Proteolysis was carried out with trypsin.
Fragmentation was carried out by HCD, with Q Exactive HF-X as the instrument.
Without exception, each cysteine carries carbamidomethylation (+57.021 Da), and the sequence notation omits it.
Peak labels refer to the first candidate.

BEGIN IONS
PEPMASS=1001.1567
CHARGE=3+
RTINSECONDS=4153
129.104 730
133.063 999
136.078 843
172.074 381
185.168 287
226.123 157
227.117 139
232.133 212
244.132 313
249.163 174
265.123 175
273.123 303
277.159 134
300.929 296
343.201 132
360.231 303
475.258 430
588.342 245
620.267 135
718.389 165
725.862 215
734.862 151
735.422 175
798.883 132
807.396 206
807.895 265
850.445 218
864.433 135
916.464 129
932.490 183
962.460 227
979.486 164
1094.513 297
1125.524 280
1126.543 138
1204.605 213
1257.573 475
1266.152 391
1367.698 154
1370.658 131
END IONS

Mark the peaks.
133.063 (y1 +N) | 232.133 (y2 +V) | 360.231 (y3 +K) | 475.258 (y4 +D) | 588.342 (y5 +L) | 735.422 (y6 +F) | 850.445 (y7 +D) | 979.486 (y8 +E) | 1094.513 (y9 +D) | 1257.573 (y10 +Y) | 1370.658 (y11 +L) | 172.074 (b2 +GN) | 273.123 (b3 +T) | 1204.605 (b11) | 1367.698 (b12 +Y) | 734.862 (b13++ +T) | 343.201 (y3-NH3) | 718.389 (y6-NH3) | 962.460 (y8-NH3) | 725.862 (b13-H2O++) | 807.396 (b14-H2O++) | 807.895 (b14-NH3++) | 864.433 (b15-NH3++) | 1125.524 (b19-NH3++) | 244.132 (int(DK)) | 249.163 (int(IY-CO)) | 265.123 (int(YT)) | 277.159 (int(IY)) | 136.078 (imm Y)

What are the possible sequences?
GNTPDELIHNIYTYLYDEDFLDKVN
Confidence: 0.99

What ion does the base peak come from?
That peak, m/z 133.063, is y1: the last residue (N), charge 1+.